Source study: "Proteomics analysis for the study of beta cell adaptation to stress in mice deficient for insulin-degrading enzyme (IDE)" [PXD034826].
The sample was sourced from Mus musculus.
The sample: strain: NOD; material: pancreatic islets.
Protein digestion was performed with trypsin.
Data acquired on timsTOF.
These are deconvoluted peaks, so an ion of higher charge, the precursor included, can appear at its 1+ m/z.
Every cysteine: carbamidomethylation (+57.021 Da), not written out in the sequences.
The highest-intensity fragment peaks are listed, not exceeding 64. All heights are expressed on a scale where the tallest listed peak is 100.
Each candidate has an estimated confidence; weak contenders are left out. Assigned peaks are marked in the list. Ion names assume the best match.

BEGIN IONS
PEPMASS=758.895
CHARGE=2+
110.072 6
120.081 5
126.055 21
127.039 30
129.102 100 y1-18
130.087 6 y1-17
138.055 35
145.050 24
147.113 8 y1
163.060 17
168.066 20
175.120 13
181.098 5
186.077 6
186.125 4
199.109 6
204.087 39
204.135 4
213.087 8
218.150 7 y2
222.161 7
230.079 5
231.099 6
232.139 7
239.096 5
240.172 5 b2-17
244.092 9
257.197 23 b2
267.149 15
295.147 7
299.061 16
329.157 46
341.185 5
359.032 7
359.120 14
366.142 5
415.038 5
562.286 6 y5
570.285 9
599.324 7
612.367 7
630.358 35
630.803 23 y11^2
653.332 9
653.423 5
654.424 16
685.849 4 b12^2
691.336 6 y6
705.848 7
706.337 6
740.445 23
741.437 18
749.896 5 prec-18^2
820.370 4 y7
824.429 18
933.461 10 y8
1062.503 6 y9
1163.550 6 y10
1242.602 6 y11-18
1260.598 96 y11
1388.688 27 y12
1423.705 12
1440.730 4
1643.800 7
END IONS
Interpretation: KKPTELEEETNAK
Reliability: 99%
Mods: none; Formula: C64H109N17O25; Calculated mass: 1515.7781 Da; Share of listed intensity explained: 37%; Backbone bonds with an ion: 10 of 12; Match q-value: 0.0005; Species: Mus musculus; Neutral mass: 1515.775 Da; Order not fixed by the main ion series: E9-N11